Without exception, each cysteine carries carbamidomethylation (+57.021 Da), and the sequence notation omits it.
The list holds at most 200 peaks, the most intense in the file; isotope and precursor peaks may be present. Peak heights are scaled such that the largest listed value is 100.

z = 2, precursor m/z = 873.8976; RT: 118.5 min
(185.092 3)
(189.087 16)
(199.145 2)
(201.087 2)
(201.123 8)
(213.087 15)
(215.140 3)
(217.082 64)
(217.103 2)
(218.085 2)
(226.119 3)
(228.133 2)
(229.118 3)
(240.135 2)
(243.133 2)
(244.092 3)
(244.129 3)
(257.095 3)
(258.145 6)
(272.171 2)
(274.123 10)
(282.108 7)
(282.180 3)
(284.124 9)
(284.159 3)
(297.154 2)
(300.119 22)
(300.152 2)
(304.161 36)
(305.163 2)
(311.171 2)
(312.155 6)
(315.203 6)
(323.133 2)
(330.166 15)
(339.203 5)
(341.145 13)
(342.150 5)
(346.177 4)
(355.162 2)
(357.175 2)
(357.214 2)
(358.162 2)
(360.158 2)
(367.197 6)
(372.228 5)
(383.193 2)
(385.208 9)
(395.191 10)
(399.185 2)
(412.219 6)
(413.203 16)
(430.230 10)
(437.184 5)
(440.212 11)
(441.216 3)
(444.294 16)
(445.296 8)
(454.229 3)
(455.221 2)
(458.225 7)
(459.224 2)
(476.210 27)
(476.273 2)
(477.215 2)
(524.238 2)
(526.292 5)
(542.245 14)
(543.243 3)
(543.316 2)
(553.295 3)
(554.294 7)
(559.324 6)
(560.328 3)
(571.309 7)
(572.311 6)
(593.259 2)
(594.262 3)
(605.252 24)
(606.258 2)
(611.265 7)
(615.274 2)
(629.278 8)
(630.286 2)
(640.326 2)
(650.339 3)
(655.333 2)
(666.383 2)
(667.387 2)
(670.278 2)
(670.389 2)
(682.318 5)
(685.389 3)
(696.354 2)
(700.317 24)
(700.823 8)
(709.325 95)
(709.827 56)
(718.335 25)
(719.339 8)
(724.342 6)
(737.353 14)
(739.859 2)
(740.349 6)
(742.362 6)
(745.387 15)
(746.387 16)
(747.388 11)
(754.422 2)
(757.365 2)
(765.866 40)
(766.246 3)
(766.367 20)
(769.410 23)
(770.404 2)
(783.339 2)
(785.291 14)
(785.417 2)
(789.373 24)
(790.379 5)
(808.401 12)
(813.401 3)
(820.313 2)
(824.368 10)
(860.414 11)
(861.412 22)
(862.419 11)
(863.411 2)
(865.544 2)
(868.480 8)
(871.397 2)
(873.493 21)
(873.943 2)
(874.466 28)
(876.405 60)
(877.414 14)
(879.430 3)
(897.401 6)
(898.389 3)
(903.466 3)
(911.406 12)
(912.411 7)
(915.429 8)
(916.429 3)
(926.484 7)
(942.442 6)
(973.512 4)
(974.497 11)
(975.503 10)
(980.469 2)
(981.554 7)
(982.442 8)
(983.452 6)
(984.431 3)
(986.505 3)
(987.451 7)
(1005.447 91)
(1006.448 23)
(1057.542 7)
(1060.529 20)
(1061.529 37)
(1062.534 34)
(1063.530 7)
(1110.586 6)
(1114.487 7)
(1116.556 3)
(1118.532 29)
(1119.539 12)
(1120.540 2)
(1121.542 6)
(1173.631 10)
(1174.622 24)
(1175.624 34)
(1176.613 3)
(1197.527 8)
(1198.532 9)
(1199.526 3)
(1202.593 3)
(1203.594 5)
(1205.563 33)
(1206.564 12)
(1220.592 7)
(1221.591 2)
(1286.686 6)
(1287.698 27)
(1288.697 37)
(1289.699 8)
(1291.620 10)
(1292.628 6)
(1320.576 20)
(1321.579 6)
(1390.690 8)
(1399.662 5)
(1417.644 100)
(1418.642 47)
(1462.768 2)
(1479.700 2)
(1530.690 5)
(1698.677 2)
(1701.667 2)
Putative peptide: SELPDSIESALQ(deam)GDER
Match confidence: 90%
Modifications: deamidation on Q12; Elemental formula: C71H115N19O32; From protein: E3 ubiquitin-protein ligase HECTD1 (HECTD1, Q9ULT8); Protein positions: 300-315
Annotation:
| m/z | ion |
|---|---|
| 185.092 | internal PD-CO |
| 189.087 | a2 |
| 201.123 | internal SI |
| 213.087 | internal PD |
| 215.140 | internal EL-CO |
| 217.082 | b2 |
| 218.085 | b2 isotope |
| 243.133 | internal EL |
| 282.108 | internal PDS-H2O |
| 300.119 | internal PDS |
| 304.161 | y2 |
| 305.163 | y2 isotope |
| 312.155 | b3-H2O |
| 330.166 | b3 |
| 413.203 | internal LPDS |
| 476.210 | y4 |
| 477.215 | y4 isotope |
| 524.238 | b5-H2O |
| 542.245 | b5 |
| 543.243 | b5 isotope |
| 605.252 | y5 |
| 606.258 | y5 isotope |
| 611.265 | b6-H2O |
| 629.278 | b6 |
| 630.286 | b6 isotope |
| 709.325 | y13^2+ |
| 709.827 | y13^2+ isotope |
| 718.335 | y6 |
| 719.339 | y6 isotope |
| 742.362 | b7 |
| 765.866 | y14^2+ |
| 766.367 | y14^2+ isotope |
| 789.373 | y7 |
| 790.379 | y7 isotope |
| 871.397 | b8 |
| 876.405 | y8 |
| 877.414 | y8 isotope |
| 1005.447 | y9 |
| 1006.448 | y9 isotope |
| 1118.532 | y10 |
| 1119.539 | y10 isotope |
| 1120.540 | y10 2nd isotope |
| 1205.563 | y11 |
| 1206.564 | y11 isotope |
| 1417.644 | y13 |
| 1418.642 | y13 isotope |

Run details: Material from Homo sapiens was analysed. Sample conditions: run type: fraction series; material: cell lysate tryptic digest; method: 2D SCX-RP UHPLC-MS/MS, long gradients; fraction: SCX 10 mM salt step. Cleaved with trypsin. Note that fragmentation was by HCD.